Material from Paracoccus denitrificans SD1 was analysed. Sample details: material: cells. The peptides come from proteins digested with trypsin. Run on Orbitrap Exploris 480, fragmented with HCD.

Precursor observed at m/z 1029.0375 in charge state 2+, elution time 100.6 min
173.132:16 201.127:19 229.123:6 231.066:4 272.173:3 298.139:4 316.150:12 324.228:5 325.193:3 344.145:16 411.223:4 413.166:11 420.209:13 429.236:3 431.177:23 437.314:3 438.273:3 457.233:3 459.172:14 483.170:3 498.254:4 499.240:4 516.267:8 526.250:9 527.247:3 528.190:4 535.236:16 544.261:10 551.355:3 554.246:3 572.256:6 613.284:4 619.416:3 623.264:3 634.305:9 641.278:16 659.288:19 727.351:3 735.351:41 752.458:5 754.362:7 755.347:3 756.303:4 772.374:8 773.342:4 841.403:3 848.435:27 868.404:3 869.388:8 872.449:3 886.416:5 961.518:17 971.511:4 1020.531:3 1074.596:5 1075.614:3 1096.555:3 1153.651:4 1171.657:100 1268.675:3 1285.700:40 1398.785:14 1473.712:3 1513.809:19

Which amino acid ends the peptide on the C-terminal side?
K = lysine.

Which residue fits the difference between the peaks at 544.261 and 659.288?
The step is 115.027; aspartate (D) has residue mass 115.027 and matches it.

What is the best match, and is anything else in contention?
  SLDDLDLNPLLITVDGSEK [99%]

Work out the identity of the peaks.
298.14 [b(3)-H2O]; 316.15 [b(3)]; 324.23 [internal-PLL]; 344.15 [internal-LDD]; 413.17 [b(4)-H2O]; 420.21 [y(4)]; 429.24 [internal-ITVD]; 431.18 [b(4)]; 437.31 [internal-PLLI]; 438.27 [internal-LNPL]; 457.23 [internal-LDDL]; 459.17 [internal-DDLD]; 516.27 [a(5)]; 526.25 [b(5)-H2O]; 535.24 [y(5)]; 544.26 [b(5)]; 634.31 [y(6)]; 641.28 [b(6)-H2O]; 659.29 [b(6)]; 735.35 [y(7)]; 754.36 [b(7)-H2O]; 772.37 [b(7)]; 848.44 [y(8)]; 868.40 [b(8)-H2O]; 869.39 [b(8)-NH3]; 886.42 [b(8)]; 961.52 [y(9)]; 1020.53 [prec-NH3 2+]; 1074.60 [y(10)]; 1096.56 [b(10)]; 1153.65 [y(11)-H2O]; 1171.66 [y(11)]; 1268.68 [y(12)-NH3]; 1285.70 [y(12)]; 1398.79 [y(13)]; 1513.81 [y(14)]

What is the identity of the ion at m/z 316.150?
The peak at m/z 316.150 comes from b(3), that is, the first 3 residues (SLD), charge 1+.